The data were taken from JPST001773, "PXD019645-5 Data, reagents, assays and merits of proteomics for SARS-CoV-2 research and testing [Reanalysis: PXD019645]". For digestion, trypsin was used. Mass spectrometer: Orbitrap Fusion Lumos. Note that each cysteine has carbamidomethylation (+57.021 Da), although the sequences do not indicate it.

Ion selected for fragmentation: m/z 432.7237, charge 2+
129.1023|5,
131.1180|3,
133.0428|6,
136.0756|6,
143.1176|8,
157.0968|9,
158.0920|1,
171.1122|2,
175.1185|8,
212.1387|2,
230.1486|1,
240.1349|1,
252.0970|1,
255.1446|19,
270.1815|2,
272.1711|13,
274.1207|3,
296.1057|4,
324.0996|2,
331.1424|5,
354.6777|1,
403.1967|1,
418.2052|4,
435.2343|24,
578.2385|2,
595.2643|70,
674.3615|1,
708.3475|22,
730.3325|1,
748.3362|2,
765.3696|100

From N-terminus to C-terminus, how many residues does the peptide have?
7 residues.

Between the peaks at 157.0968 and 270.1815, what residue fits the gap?
The gap comes to 113.0847. The residue that fits is leucine or isoleucine (L/I), residue mass 113.0841.

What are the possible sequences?
VGLCYPR
Match confidence: 99%
Alternative assignments: none in contention

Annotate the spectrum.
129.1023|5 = a_2,
131.1180|3 = ?,
133.0428|6 = C(cam) immonium,
136.0756|6 = Y immonium,
143.1176|8 = internal GL-CO,
157.0968|9 = b_2,
158.0920|1 = y_1-NH3,
171.1122|2 = internal GL,
175.1185|8 = y_1,
212.1387|2 = ?,
230.1486|1 = ?,
240.1349|1 = ?,
252.0970|1 = ?,
255.1446|19 = y_2-NH3,
270.1815|2 = b_3,
272.1711|13 = y_2,
274.1207|3 = internal LC,
296.1057|4 = internal CY-CO,
324.0996|2 = internal CY,
331.1424|5 = internal GLC,
354.6777|1 = y_5²⁺,
403.1967|1 = ?,
418.2052|4 = y_3-NH3,
435.2343|24 = y_3,
578.2385|2 = y_4-NH3,
595.2643|70 = y_4,
674.3615|1 = ?,
708.3475|22 = y_5,
730.3325|1 = ?,
748.3362|2 = y_6-NH3,
765.3696|100 = y_6

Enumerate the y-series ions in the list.
y1, y2, y3, y4, y5 and y6.

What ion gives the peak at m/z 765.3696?
The signal at m/z 765.3696 corresponds to y_6, namely the last 6 residues (GLCYPR), charge 1+.

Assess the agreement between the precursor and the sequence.
Against the calculated m/z of 432.7235, the error is +0.6 ppm.

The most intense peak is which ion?
m/z 765.3696 is labelled y_6, which refers to the last 6 residues (GLCYPR), charge 1+.